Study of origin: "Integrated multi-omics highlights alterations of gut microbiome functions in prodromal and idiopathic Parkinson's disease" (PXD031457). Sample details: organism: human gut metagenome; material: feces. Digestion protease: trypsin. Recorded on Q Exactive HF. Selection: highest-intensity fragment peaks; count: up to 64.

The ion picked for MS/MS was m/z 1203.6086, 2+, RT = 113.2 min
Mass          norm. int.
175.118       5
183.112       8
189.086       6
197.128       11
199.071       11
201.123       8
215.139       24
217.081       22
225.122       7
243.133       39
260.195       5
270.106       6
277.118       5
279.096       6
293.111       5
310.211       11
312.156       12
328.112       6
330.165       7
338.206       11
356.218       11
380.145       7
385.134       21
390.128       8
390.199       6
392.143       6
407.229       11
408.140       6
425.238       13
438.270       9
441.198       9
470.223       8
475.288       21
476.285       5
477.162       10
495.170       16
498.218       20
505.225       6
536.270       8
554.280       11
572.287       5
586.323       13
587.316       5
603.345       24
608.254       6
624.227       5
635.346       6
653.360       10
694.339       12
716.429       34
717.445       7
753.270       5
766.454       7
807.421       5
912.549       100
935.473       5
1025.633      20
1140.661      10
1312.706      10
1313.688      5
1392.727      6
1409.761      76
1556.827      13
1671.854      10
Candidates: unassigned
Observed mass: 2405.203 Da